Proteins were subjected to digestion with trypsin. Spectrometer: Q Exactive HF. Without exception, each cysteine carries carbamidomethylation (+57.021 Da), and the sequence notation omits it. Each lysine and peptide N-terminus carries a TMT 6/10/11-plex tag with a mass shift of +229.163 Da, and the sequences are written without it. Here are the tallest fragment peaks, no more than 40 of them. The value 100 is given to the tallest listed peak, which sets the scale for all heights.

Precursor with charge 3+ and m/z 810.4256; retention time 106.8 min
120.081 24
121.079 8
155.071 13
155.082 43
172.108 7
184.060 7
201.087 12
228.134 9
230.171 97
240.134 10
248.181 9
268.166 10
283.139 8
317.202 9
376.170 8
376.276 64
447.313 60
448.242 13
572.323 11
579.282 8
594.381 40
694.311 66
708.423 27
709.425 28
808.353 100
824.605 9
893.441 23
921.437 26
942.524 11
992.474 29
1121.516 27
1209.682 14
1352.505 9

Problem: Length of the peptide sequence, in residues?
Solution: The peptide is 19 residues long.

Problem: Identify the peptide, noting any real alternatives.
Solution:
- SMMN[Deamidated]GGLAEVPGLSFNFAK | 99%

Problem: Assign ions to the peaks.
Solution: 376.276 y1 | 447.313 y2 | 594.381 y3 | 708.423 y4 | 942.524 y6 | 1209.682 y9 | 317.202 b1 | 448.242 b2 | 579.282 b3 | 694.311 b4 | 808.353 b6 | 921.437 b7 | 992.474 b8 | 1121.516 b9 | 893.441 a7 | 155.082 internal PG | 201.087 internal AE | 228.134 internal GGL | 268.166 internal PGL | 120.081 immonium F | 230.171 tag ion

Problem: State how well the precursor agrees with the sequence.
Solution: Against the calculated m/z of 810.4252, the error is +0.5 ppm.

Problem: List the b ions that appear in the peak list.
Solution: b1, b2, b3, b4, b6, b7, b8 and b9.

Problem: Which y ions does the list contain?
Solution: y1, y2, y3, y4, y6 and y9.